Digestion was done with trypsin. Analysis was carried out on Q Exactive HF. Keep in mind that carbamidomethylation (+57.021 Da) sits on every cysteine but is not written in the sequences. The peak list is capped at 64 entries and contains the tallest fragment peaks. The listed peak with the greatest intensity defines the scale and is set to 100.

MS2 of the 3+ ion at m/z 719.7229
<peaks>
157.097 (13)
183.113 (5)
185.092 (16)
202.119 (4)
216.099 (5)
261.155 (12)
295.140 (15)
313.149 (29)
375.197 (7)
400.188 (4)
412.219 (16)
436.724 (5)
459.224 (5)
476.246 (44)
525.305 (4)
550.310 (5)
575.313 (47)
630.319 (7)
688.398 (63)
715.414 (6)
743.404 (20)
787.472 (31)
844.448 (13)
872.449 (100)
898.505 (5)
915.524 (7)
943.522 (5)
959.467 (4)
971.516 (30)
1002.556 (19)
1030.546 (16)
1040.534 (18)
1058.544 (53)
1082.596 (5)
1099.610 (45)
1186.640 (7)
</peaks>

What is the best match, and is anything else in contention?
TLRDSGLEVSPSQVIVTNGGK (confident)

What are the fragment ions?
157.097: int. SP-28, 185.092: int. SP, 216.099: int. SQ, 261.155: y3, 295.140: int. PSQ-18, 313.149: int. PSQ, 375.197: y4, 412.219: int. PSQV, 436.724: b8^2, 459.224: y5-17, 476.246: y5, 525.305: int. PSQVI, 550.310: y11^2, 575.313: y6, 630.319: b6, 688.398: y7, 743.404: b7, 787.472: y8, 844.448: a8, 872.449: b8, 898.505: y9-17, 915.524: y9, 943.522: a9, 971.516: b9, 1002.556: y10, 1030.546: a10, 1040.534: b10-18, 1058.544: b10, 1099.610: y11, 1186.640: y12

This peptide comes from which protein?
Aminotransferase (DC432_00855, A0A2T7WY90, Microbacterium testaceum), residues 85 to 105; the same sequence is also encoded elsewhere (other genes: 4).

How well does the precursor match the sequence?
m/z (calc) = 719.7218; error = +1.5 ppm.

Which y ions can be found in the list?
y3, y4, y5, y6, y7, y8, y9, y10, y11 and y12.

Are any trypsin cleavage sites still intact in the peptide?
Count: 1. Location: after R3.